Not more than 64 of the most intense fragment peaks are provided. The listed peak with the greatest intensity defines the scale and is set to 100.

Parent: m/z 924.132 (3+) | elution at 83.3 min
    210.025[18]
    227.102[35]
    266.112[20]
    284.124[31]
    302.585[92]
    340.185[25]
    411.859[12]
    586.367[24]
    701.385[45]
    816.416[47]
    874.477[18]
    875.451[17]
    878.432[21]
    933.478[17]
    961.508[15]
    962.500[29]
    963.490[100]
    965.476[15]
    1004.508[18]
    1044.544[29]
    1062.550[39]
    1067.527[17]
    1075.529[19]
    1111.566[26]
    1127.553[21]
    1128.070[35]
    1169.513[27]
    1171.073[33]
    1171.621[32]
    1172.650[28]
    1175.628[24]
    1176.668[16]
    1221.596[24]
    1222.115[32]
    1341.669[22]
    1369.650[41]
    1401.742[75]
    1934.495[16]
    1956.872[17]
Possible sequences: none found
Measured neutral mass: 2769.374 Da

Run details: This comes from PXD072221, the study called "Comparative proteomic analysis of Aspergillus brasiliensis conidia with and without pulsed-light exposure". The sample analysed here came from Aspergillus brasiliensis CBS 101740. Sample details: strain: CBS 101740; material: conidia; treatment: untreated control; dose: 0 J/cm2. Cleavage enzyme: trypsin. The mass spectrometer was Q Exactive HF.